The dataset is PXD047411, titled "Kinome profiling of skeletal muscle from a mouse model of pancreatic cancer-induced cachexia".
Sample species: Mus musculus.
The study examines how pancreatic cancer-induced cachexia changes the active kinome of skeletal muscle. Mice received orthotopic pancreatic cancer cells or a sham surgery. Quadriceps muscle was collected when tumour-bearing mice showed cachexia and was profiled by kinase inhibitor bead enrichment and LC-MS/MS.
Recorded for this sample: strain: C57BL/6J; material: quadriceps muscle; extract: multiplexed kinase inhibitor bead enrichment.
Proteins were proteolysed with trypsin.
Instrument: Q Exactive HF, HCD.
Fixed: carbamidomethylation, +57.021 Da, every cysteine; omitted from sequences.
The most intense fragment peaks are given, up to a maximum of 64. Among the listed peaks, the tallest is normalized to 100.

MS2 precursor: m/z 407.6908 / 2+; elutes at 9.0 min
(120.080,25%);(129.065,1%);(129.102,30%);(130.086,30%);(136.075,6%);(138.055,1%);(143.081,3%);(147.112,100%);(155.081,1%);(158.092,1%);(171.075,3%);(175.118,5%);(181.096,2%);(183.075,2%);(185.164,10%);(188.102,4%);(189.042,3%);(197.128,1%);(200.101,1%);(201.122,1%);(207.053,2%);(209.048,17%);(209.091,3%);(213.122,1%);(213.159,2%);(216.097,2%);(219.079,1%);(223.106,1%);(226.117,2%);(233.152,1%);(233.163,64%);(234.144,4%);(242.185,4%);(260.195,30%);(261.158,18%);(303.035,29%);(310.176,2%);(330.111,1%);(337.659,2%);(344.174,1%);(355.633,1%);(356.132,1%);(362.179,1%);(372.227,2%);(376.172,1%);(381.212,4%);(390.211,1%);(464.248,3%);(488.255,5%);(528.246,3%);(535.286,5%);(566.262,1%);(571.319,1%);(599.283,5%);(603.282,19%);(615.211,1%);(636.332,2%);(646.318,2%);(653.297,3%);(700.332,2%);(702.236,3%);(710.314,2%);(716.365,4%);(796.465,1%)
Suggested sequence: NTAM[Oxidation]FSK
Estimated probability: 99%
Close rivals: none in contention
Calculated monoisotopic mass: 813.3691 Da; Mass error: -2.5 ppm; Cleavages seen: 6 of 6; Measured neutral mass: 813.367 Da; Stretches of unproven order: none
Explained peaks: 120.080 is immonium F, 129.102 is y1-H2O+, 130.086 is y1-NH3+, 147.112 is y1+, 188.102 is a2+, 216.097 is b2+, 234.144 is y2+, 381.212 is y3+, 464.248 is y4-CH4SO+, 528.246 is y4+, 535.286 is y5-CH4SO+, 599.283 is y5+, 636.332 is y6-CH4SO+, 700.332 is y6+